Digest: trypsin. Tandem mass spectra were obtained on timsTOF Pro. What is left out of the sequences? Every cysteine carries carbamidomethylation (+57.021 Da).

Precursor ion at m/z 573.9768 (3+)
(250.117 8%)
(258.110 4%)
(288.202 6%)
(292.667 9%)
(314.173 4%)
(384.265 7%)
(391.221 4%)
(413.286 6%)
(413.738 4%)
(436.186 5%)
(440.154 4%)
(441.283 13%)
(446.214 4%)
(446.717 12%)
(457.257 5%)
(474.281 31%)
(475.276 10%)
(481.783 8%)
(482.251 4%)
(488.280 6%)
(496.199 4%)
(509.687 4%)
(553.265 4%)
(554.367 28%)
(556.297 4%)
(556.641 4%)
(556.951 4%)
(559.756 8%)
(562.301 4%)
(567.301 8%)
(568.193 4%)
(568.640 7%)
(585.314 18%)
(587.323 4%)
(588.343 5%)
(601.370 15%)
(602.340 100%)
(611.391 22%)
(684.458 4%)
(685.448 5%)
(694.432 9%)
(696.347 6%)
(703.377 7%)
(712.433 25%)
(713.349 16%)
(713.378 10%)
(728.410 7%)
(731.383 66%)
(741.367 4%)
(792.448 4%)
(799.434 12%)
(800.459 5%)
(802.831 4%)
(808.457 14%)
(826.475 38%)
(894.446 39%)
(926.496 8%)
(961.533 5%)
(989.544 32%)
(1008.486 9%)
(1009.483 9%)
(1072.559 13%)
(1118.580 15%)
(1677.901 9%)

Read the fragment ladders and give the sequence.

Precursor (3+) at m/z 573.9768: neutral mass 1718.909 Da.

y ladder, starting at 19.018 for water plus a proton, read from the C-terminus:
y2 288.202: +269.184 = a gap that fits L/I + R (order open)
y3 474.281: +186.079 = W
y4 602.340: +128.059 = Q
y5 731.383: +129.043 = E
y6 894.446: +163.063 = Y
y7 1008.486: +114.040 = N
MH+ minus the last y ion: 711.43 = a stretch that the mass alone does not identify

b ladder, read from the N-terminal end, beginning with a proton (1.007):
b? 384.265: +383.258 = a stretch that the mass alone does not identify
b? 441.283: +57.018 = G
b? 554.367: +113.084 = L/I
b? 611.391: +57.024 = G
b? 712.433: +101.042 = T
b? 826.475: +114.042 = N
b? 989.544: +163.069 = Y
b? 1118.580: +129.036 = E

These singly charged ions give only part of the sequence: {383.258}GLGTNYEQW{269.184}. L = Leu or Ile.

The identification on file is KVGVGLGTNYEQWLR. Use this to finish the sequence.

Gap 383.258 -> KVGV (383.253)
Gap 269.184 -> LR (269.185)
Peptide mass: 1718.910 Da (calculated).

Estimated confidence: very strong, 99%
Ion assignments: 258.110 int. EQ; 288.202 y2; 384.265 b4; 413.286 a5; 413.738 b9^2; 441.283 b5; 457.257 y3-NH3; 474.281 y3; 554.367 b6; 585.314 y4-NH3; 602.340 y4; 611.391 b7; 694.432 b8-H2O; 712.433 b8; 713.378 y5-H2O; 731.383 y5; 808.457 b9-H2O; 826.475 b9; 894.446 y6; 989.544 b10; 1008.486 y7; 1009.483 y7+i; 1118.580 b11